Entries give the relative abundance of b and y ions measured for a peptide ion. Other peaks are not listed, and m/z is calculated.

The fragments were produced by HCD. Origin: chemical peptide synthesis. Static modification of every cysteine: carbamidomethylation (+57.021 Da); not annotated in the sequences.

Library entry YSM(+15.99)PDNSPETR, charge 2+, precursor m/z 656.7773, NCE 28
[915.4166:100] "y8";[531.7297:24] "y9^2";[398.1380:16] "b3";[458.2120:9] "y8^2";[502.2620:9] "y4";[703.3369:7] "y6";[589.2940:6] "y5";[276.1666:5] "y2";[818.3639:4] "y7";[251.1026:3] "b2"
[575.2457:3] "y10^2";[1062.4520:3] "y9";[175.1190:1] "y1";[1149.4841:1] "y10"

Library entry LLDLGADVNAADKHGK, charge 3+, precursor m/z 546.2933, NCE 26
[705.8522:100] "y14^2";[591.7968:33] "y12^2";[648.3387:20] "y13^2";[762.3943:19] "y15^2";[227.1754:16] "b2";[342.2024:14] "b3";[648.8433:12] "b13^2";[563.2860:4] "y11^2";[840.4323:4] "y8";[469.2881:3] "y4"
[527.7675:3] "y10^2";[204.1343:2] "y2";[341.1932:2] "y3";[470.2540:2] "y9^2";[655.3522:2] "y6";[726.3893:2] "y7";[939.5007:2] "y9";[1054.5276:2] "y10";[455.2864:1] "b4";[1182.5862:1] "y12"

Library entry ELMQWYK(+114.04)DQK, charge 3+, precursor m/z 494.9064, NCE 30
[632.3362:100] "y4";[795.3995:78] "y5";[981.4789:76] "y6";[390.1983:68] "y3";[275.1714:64] "y2";[147.1128:63] "y1";[398.2034:40] "y5^2";[491.2431:36] "y6^2";[243.1339:32] "b2";[620.7926:25] "y8^2"
[547.2604:24] "b7^2";[316.6718:16] "y4^2";[555.2723:15] "y7^2"

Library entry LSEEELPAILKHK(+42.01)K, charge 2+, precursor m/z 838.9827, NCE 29
[976.6302:100] "y8";[588.2512:19] "b5";[454.2773:18] "y3";[1089.7142:13] "y9";[695.4563:12] "y5";[317.2183:8] "y2";[459.2086:8] "b4";[582.3722:8] "y4";[701.3352:8] "b6";[782.4407:8] "y13^2"
[1218.7568:8] "y10";[488.8188:6] "y8^2";[738.9247:6] "y12^2";[545.3608:5] "y9^2";[674.4034:5] "y11^2";[765.9299:5] "b13^2";[1347.7994:5] "y11";[201.1234:3] "b2";[879.5775:3] "y7";[147.1128:2] "y1"
[330.1660:2] "b3";[609.8821:2] "y10^2";[808.5403:2] "y6";[869.4251:2] "b8"

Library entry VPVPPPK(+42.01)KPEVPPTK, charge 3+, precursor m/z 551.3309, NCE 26
[678.8979:100] "y12^2";[630.3715:20] "y11^2";[197.1284:17] "b2";[728.4321:13] "y13^2";[296.1969:8] "b3";[581.8452:5] "y10^2";[442.2660:4] "y4";[767.4298:4] "y7";[776.9585:3] "y14^2";[384.2185:1] "y7^2"
[541.3344:1] "y5";[605.8633:1] "b11^2";[757.4607:1] "b7";[1162.6830:1] "y10";[1259.7358:1] "y11"

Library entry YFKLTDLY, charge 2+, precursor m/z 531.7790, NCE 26
[182.0812:100] "y1";[881.4767:52] "b7";[768.3926:41] "b6";[752.4189:39] "y6";[899.4873:15] "y7";[295.1652:14] "y2";[311.1390:11] "b2";[384.7000:6] "b6^2";[552.3181:6] "b4";[653.3657:6] "b5"
[441.2420:5] "b7^2";[439.2340:3] "b3";[624.3239:1] "y5"

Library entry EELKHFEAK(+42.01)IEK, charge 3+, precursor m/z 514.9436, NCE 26
[642.8691:100] "y10^2";[630.3821:75] "y5";[522.2797:60] "y8^2";[759.4247:50] "y6";[586.3271:45] "y9^2";[453.7502:39] "y7^2";[147.1128:32] "y1";[707.3904:27] "y11^2";[906.4931:25] "y7";[559.3450:22] "y4"
[698.8590:21] "b11^2";[577.7957:18] "b9^2";[259.0925:16] "b2";[389.2395:13] "y3";[276.1554:12] "y2";[634.3377:11] "b10^2";[1043.5520:10] "y8";[457.2243:7] "b7^2";[637.3304:7] "b5";[315.6947:2] "y5^2"
[392.7030:2] "b6^2";[492.7429:2] "b8^2";[319.1689:1] "b5^2"

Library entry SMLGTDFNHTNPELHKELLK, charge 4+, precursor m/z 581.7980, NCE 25
[702.7041:100] "y18^3";[665.0095:60] "y17^3";[219.0798:23] "b2";[646.0023:8] "y16^3";[147.1128:4] "y1";[332.1638:4] "b3";[440.7844:2] "y7^2";[553.8320:2] "y9^2";[573.9774:2] "y14^3";[612.3197:2] "y15^3"
[661.3774:2] "y11^2";[729.9068:2] "y12^2";[767.4774:2] "y6";[997.0105:2] "y17^2";[786.9283:1] "y13^2";[860.4625:1] "y14^2";[917.9760:1] "y15^2"

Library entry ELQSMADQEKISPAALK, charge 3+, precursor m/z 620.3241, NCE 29
[744.8900:100] "y14^2";[827.5349:74] "y8";[147.1128:61] "y1";[635.8537:59] "y12^2";[701.3740:43] "y13^2";[808.9193:43] "y15^2";[956.5775:43] "y9";[600.3351:39] "y11^2";[243.1339:31] "b2";[542.8217:15] "y10^2"
[1084.6361:11] "y10";[1199.6631:11] "y11"